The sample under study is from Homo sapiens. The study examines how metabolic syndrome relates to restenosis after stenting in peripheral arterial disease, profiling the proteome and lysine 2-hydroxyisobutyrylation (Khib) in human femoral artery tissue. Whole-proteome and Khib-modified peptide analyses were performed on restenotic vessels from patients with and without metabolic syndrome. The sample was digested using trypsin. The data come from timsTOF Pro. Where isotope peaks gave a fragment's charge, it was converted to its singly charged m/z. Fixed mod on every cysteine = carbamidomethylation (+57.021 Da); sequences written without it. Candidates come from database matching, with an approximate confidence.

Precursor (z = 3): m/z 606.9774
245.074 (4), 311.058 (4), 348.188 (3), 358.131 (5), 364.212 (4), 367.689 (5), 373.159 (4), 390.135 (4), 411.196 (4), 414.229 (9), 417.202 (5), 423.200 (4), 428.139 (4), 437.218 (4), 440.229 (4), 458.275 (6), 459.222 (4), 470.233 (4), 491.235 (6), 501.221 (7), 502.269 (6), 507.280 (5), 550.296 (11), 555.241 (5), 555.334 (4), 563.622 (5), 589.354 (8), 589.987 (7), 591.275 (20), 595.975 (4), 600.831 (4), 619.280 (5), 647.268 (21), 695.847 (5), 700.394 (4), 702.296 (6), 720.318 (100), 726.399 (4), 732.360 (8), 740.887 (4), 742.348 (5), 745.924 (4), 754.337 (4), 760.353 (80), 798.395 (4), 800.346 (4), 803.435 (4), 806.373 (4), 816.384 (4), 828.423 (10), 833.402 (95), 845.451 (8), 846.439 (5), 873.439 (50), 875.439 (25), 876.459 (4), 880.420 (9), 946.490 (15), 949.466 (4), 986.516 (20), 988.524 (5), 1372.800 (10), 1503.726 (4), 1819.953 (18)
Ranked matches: {"KMEEEILLLEDQNSK": "99%"}
PTMs: none
Monoisotopic mass: 1817.9081 Da
Share of listed intensity explained: 64%
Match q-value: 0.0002
Source protein: Myosin-10 (MYH10, P35580)
Position in protein: 982-996
Taxon: Homo sapiens
Precursor neutral mass: 1817.910 Da
Order not shown by the fragments: K1-E5, D11-Q12, N13-K15
Peaks accounted for:
| m/z | ion |
|---|---|
| 348.188 | y3 |
| 390.135 | internal MEE |
| 417.202 | y7 2+ |
| 437.218 | b7 2+ |
| 459.222 | y4-NH3 |
| 501.221 | internal EEEI |
| 550.296 | b9 2+ |
| 591.275 | y5 |
| 647.268 | b5 |
| 702.296 | y6-H2O |
| 720.318 | y6 |
| 732.360 | a6 |
| 742.348 | b6-H2O |
| 760.353 | b6 |
| 816.384 | y7-NH3 |
| 833.402 | y7 |
| 873.439 | b7 |
| 946.490 | y8 |
| 986.516 | b8 |